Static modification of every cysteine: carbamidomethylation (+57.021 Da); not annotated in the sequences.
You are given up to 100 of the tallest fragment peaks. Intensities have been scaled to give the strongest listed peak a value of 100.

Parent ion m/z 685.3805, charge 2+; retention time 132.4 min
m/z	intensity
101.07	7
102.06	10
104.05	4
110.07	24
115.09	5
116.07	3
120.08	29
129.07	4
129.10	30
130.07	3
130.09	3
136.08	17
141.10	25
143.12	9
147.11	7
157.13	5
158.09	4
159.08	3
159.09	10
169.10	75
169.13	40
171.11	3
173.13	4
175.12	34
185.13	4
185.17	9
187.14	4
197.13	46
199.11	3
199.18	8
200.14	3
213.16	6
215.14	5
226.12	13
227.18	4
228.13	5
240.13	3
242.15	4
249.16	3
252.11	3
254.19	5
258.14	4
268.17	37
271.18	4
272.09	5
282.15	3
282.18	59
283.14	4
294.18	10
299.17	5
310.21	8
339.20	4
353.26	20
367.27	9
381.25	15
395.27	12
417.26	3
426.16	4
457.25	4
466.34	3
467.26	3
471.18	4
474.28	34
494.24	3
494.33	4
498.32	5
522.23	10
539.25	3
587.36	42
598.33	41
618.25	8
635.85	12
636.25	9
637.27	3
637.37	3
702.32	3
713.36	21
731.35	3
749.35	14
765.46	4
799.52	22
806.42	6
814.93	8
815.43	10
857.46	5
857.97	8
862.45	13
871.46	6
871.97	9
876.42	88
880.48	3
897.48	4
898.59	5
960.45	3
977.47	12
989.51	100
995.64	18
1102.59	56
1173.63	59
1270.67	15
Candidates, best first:
1) VPAIIYDFYLR | very high, 99%
Elemental formula: C68H100N14O16; Monoisotopic mass: 1368.7442 Da; Error: +1.7 ppm; Source protein: Fatty acyl-CoA reductase 2 (Far2, Q7TNT2); Organism: Mus musculus; Precursor neutral mass: 1368.746 Da
Interpreted peaks:
175.12 y1
598.33 y4
713.36 y5
876.42 y6
989.51 y7
1102.59 y8
1173.63 y9
1270.67 y10
635.85 y10 2+
197.13 b2
268.17 b3
381.25 b4
494.33 b5
158.09 y1-NH3
271.18 y2-NH3
169.13 a2
353.26 a4
466.34 a5
141.10 int(PA-CO)
157.13 int(AI-CO)
169.10 int(PA)
185.13 int(AI)
199.18 int(II-CO)
227.18 int(II)
282.18 int(PAI)
395.27 int(PAII)
426.16 int(YDF)
120.08 Imm-F
136.08 Imm-Y

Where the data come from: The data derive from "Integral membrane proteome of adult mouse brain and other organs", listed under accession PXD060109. The sample was obtained from Mus musculus. Proteins were cut into peptides with trypsin.